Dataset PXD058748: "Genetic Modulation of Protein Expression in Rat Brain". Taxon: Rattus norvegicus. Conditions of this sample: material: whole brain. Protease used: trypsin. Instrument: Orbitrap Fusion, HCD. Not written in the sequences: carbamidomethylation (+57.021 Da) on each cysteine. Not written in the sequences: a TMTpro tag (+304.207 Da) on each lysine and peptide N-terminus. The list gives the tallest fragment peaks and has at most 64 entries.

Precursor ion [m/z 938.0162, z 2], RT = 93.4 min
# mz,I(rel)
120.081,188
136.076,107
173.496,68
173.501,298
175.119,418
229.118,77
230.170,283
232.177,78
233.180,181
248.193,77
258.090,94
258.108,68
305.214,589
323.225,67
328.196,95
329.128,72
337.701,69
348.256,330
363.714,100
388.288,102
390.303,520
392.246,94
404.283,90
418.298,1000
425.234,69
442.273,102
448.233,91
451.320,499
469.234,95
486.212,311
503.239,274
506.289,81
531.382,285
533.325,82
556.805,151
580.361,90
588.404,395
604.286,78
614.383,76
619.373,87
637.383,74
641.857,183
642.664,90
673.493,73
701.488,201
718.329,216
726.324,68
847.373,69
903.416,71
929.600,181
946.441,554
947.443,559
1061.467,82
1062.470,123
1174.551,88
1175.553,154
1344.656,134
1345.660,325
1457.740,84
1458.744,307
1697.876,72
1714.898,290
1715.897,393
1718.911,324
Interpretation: LLGILDVENTPCAR (0.99)
PTMs: only the fixed ones
Elemental formula: C75[13C]7H140N20[15N]2O25S
Error: -4.1 ppm
Matched intensity: 49%
Cleavages seen: 11 of 13
Fragment ions:
175.119,y1
305.214,intact tag
329.128,int(PCA)
390.303,a1
418.298,b1
486.212,y4-NH3
503.239,y4
531.382,b2
588.404,b3
604.286,y5
673.493,a4
701.488,b4
718.329,y6
847.373,y7
929.600,b6
946.441,y8
947.443,y8 iso1
1061.467,y9
1174.551,y10
1344.656,y12
1457.740,y13